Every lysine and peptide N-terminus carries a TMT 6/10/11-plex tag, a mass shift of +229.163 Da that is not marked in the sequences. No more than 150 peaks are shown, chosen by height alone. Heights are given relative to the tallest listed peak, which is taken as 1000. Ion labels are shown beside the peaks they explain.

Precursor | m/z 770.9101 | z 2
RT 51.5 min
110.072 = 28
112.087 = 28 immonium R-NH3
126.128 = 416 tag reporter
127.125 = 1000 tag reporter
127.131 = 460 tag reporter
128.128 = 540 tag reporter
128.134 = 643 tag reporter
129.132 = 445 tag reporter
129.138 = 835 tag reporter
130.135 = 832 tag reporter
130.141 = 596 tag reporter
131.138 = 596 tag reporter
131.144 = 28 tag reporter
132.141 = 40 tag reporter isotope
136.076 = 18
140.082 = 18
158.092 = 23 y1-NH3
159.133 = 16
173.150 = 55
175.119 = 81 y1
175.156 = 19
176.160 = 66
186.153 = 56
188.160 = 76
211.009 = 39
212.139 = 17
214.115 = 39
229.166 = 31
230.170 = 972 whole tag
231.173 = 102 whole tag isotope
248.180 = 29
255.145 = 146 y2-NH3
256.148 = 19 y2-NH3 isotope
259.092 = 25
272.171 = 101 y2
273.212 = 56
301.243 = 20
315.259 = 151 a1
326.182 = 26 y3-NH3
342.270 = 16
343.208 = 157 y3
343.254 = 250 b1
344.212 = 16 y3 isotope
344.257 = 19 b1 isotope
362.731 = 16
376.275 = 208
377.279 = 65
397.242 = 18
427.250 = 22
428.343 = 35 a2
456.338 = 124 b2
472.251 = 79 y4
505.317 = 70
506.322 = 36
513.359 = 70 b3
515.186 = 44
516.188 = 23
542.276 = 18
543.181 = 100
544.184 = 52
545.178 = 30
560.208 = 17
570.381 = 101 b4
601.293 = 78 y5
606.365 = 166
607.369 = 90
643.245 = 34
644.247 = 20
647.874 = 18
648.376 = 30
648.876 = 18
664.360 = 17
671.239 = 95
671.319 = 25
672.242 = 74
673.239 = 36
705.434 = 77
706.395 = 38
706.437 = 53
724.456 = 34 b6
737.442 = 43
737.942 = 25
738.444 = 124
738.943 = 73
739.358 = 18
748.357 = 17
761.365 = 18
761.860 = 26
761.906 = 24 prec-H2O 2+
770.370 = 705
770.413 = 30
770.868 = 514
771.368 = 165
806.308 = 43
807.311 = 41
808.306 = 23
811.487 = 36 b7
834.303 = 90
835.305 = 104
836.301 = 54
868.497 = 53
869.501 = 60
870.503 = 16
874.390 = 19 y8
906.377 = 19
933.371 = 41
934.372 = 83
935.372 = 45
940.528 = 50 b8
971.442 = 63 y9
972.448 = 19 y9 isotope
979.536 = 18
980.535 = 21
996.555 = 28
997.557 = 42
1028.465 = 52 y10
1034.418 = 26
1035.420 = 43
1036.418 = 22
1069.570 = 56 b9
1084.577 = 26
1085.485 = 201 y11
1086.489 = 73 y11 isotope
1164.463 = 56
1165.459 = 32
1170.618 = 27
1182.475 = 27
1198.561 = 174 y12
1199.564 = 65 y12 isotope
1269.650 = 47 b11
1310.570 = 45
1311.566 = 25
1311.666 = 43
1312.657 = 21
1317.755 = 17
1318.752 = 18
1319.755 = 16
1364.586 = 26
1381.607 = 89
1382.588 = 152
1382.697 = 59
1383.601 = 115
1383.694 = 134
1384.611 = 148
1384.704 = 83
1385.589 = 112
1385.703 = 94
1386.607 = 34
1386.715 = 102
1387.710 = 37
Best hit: LLGGPGSEEEAPR
Confidence: near certain
Molecular formula: C63[13C]4H110N17[15N]O23 | Calculated mass: 1539.8096 Da | Intensity explained: 61%

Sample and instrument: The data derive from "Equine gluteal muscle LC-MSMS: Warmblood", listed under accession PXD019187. Organism: Equus caballus. The sample: strain: Warmblood; material: gluteus medius muscle; mixed groups: myofibrillar myopathy and control horses in one TMT10 set; extract: RIPA buffer protein extract, tryptic peptides. Peptides were generated by digestion with trypsin. Tandem mass spectra were obtained on Q Exactive HF.